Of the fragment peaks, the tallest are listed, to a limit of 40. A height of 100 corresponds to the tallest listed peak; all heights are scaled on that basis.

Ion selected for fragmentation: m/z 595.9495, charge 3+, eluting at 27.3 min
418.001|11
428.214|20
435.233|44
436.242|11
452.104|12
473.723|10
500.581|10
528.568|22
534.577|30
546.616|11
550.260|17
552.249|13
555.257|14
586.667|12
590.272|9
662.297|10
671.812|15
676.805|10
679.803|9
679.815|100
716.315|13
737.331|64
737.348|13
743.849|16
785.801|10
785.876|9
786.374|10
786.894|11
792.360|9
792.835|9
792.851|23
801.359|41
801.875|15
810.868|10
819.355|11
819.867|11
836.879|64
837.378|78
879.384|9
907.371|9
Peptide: LAQDPY[Phospho]RLAQDPYR (90%)
Calculated monoisotopic mass: 1784.8247 Da | Share of listed intensity explained: 63% | Backbone bonds with an ion: 6 of 13 | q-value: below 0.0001 | Protein match: Protein SON (SON, P18583) | Protein positions: 916-929
Fragment ions:
435.233 → y3
550.260 → y4
679.815 → y10^2+
737.331 → y11^2+
801.359 → y12^2+
534.577 → y12^3+
836.879 → y13^2+
428.214 → b4
792.360 → y12-18^2+
792.851 → y12-17^2+
907.371 → b7-17
716.315 → b12-17^2+
590.272 → precursor-17^3+
837.378 → y13^2+ isotope

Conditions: The sample analysed here came from Homo sapiens. Sample details: strain: HEK293T; material: cell lysate; extract: TiO2 phosphopeptide enrichment. The proteins were cleaved with trypsin.